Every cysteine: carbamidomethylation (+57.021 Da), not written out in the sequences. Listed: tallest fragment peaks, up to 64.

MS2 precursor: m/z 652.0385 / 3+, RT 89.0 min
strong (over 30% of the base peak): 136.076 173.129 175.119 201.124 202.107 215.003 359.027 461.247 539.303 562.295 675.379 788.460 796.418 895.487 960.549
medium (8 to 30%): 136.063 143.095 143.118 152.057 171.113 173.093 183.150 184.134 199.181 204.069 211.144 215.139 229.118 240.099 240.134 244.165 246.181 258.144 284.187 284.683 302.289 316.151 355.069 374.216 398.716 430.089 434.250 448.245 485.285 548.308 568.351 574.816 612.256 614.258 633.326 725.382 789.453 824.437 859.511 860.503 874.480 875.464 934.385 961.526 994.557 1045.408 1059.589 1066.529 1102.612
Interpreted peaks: y1 +R = 175.119, y3 +AQ = 374.216, y4 +S = 461.247, y5 +T = 562.295, y6 +L = 675.379, y7 +L = 788.460, y8 +A = 859.511, y9 +T = 960.549, b7 = 725.382, b8 +A = 796.418, b8^2 = 398.716, b9 +V = 895.487, b9^2 = 448.245, b10 +V = 994.557, b11^2 +T = 548.308, b5-H2O^2 = 240.134, b11-H2O^2 = 539.303, b12-H2O^2 = 574.816, int AV-CO = 143.118, int AV = 171.113, int TA = 173.093, int VT-CO = 173.129, int VT = 201.124, int LT = 215.139, int VE = 229.118, int EK = 258.144
Candidate sequences:
1. APEKAVEAVVTALLTSAQR, 99%
Modified residues: none; Explained intensity: 53%; Bond coverage: 11 of 18; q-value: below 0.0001; Organism: Ectocarpus siliculosus; Residues the ladder does not order: A1-E7, A17-Q18

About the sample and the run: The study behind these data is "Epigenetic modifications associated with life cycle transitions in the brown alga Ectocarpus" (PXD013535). The sample under study is from Ectocarpus siliculosus. Digested with trypsin. Fragmentation was carried out by HCD, with Q Exactive HF-X as the instrument.